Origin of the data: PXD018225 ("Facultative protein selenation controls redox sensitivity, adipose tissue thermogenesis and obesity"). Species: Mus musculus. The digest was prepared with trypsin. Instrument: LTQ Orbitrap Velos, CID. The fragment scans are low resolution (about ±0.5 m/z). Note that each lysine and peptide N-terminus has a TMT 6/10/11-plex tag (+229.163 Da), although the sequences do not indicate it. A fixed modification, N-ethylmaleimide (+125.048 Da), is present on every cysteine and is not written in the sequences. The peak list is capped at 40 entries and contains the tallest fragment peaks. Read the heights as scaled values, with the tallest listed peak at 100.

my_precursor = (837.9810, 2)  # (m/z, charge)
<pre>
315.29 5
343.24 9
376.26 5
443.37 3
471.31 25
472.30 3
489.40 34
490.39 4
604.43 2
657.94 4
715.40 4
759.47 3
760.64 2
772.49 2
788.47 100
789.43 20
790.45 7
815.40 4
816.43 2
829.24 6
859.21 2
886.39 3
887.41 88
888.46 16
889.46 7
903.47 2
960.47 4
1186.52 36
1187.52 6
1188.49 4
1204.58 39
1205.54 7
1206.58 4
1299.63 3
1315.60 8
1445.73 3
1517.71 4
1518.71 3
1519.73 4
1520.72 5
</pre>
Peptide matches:
* LQPFGDPSDLK, 99%
Modifications: only the fixed ones; Chemical formula: C71[13C]8H125N15[15N]2O22; Calculated mass: 1673.9394 Da; Intensity explained: 85%; From protein: Protein ABHD15 (Abhd15, Q5F2F2); Taxon: Mus musculus; Measured neutral mass: 1673.947 Da; Order taken from the database: P3-F4, P7-S8
Fragment ions:
<pre>
315.29 5 <a1+>
343.24 9 <b1+>
376.26 5 <y1+>
443.37 3 <none>
471.31 25 <b2+>
472.30 3 <none>
489.40 34 <y2+>
490.39 4 <y2+ 13C>
604.43 2 <y3+>
657.94 4 <y10-H2O++>
715.40 4 <b4+>
759.47 3 <none>
760.64 2 <none>
772.49 2 <b5+>
788.47 100 <y5+>
789.43 20 <y5+ 13C>
790.45 7 <none>
815.40 4 <none>
816.43 2 <none>
829.24 6 <none>
859.21 2 <none>
886.39 3 <y6-NH3+>
887.41 88 <b6+>
888.46 16 <b6+ 13C>
889.46 7 <none>
903.47 2 <y6+>
960.47 4 <y7+>
1186.52 36 <b9+>
1187.52 6 <none>
1188.49 4 <none>
1204.58 39 <y9+>
1205.54 7 <y9+ 13C>
1206.58 4 <none>
1299.63 3 <b10+>
1315.60 8 <y10-NH3+>
1445.73 3 <none>
1517.71 4 <none>
1518.71 3 <none>
1519.73 4 <none>
1520.72 5 <none>
</pre>